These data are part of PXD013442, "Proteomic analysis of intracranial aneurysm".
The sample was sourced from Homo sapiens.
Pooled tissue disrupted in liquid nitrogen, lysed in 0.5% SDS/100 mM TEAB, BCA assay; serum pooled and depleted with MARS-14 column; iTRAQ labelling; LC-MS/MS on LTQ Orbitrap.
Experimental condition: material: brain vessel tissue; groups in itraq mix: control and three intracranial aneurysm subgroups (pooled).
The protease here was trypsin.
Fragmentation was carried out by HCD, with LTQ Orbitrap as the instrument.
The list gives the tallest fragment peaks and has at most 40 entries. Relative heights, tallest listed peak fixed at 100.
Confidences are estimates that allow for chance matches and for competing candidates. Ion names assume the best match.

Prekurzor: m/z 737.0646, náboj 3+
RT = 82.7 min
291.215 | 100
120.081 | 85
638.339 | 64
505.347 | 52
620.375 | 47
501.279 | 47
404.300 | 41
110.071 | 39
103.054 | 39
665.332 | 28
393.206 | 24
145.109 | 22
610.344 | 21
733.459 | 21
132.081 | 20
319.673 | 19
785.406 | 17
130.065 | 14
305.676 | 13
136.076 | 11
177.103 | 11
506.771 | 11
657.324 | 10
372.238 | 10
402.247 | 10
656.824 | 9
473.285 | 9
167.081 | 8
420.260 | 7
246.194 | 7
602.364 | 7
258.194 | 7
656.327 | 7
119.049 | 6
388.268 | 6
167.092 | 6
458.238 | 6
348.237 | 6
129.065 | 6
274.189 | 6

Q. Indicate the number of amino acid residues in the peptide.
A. Residues: 16.

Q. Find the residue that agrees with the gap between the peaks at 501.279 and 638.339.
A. The gap amounts to 137.060; the matching residue is histidine (H) at residue mass 137.059.

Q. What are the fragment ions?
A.
* 291.215 = y1
* 404.300 = y2
* 505.347 = y3
* 620.375 = y4
* 733.459 = y5
* 258.194 = b1
* 372.238 = b2
* 501.279 = b3
* 638.339 = b4
* 319.673 = b4 2+
* 785.406 = b5
* 393.206 = b5 2+
* 506.771 = b7 2+
* 665.332 = b10 2+
* 274.189 = y1-NH3
* 602.364 = y4-H2O
* 656.327 = b10-H2O 2+
* 656.824 = b10-NH3 2+
* 473.285 = a3
* 610.344 = a4
* 110.071 = H immonium
* 120.081 = F immonium
* 145.109 = cleaved tag
* 657.324 = b10-NH3 2+ 13C

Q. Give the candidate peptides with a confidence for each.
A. (+144.10)-LNEHFLNTTDFLDTIK(+144.10)
How sure: 0.99

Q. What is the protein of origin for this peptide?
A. Isocitrate dehydrogenase [NADP], mitochondrial (IDH2, P48735), residues 427 to 442.

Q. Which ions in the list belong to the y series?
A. y1, y2, y3, y4 and y5.

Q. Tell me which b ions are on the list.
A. b1, b2, b3, b4, b5, b7 and b10.